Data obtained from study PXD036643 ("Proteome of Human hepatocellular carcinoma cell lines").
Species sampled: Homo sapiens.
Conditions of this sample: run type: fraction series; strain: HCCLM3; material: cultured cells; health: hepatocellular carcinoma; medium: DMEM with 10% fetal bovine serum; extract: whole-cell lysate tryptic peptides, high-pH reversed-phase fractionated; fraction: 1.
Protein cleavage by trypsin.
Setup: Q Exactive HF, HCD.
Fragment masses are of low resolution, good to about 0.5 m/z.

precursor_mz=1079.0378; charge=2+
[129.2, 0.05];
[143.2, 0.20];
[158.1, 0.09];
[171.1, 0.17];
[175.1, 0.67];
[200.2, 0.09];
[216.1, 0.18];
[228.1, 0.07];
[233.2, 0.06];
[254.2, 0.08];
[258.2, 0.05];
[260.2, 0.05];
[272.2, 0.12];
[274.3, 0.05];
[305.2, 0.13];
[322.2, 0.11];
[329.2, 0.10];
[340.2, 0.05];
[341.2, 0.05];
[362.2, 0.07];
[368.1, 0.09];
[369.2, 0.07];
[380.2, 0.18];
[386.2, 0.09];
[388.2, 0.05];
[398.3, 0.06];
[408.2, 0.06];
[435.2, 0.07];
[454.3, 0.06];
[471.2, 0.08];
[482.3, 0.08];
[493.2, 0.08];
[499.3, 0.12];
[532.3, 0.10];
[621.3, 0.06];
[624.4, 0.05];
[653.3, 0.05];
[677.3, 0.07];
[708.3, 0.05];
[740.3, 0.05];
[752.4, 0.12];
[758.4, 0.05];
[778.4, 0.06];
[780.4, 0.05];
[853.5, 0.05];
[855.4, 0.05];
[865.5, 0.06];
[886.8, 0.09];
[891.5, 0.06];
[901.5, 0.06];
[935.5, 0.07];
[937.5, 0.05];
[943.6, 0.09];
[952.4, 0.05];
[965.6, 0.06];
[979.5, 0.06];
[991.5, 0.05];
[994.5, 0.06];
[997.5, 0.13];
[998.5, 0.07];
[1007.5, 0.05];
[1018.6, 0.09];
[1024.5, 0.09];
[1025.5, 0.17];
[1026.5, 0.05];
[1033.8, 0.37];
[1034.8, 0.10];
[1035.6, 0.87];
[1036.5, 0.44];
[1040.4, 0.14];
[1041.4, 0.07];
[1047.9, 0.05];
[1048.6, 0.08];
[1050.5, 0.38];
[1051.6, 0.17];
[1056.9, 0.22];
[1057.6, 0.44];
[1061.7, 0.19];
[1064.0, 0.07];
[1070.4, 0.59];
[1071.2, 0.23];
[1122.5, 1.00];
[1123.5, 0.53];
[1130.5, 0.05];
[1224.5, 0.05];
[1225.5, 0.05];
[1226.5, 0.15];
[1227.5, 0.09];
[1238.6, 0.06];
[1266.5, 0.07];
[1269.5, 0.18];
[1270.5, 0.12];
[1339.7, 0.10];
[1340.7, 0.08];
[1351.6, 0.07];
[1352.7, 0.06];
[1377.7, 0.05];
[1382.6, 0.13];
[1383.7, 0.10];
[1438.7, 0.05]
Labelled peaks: none
Hits: unassigned
Precursor neutral mass: 2156.061 Da